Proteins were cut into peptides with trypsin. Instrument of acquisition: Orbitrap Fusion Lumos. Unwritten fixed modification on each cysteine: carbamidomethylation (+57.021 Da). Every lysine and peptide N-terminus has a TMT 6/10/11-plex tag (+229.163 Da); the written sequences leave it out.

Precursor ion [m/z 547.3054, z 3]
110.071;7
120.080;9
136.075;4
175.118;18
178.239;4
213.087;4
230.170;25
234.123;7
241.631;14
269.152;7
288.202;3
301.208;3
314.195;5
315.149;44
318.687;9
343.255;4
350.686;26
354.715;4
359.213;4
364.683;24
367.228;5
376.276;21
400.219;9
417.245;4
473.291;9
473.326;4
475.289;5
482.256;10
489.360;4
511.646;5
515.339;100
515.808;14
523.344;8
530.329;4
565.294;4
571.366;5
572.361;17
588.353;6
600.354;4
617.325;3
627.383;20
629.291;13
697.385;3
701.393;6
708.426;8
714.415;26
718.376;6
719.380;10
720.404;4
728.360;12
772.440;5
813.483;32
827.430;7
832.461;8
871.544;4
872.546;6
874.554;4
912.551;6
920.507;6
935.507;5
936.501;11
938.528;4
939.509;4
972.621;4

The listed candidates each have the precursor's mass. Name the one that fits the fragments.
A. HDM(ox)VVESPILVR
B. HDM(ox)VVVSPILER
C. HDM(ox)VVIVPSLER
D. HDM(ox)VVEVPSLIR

The answer is B. The b and y ions that match come to 11 for A, 16 for B, 12 for C and 12 for D.

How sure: almost certain
Peak assignments: 110.07 -> imm H; 175.12 -> y1; 230.17 -> whole tag; 241.63 -> b2²⁺; 314.20 -> y5²⁺; 315.15 -> b3²⁺; 364.68 -> b4²⁺; 367.23 -> b1; 400.22 -> y3-NH3; 417.25 -> y3; 482.26 -> b2; 530.33 -> y4; 565.29 -> b3-CH4SO; 627.38 -> y5; 629.29 -> b3; 697.39 -> y6-NH3; 714.42 -> y6; 728.36 -> b4; 813.48 -> y7; 827.43 -> b5; 912.55 -> y8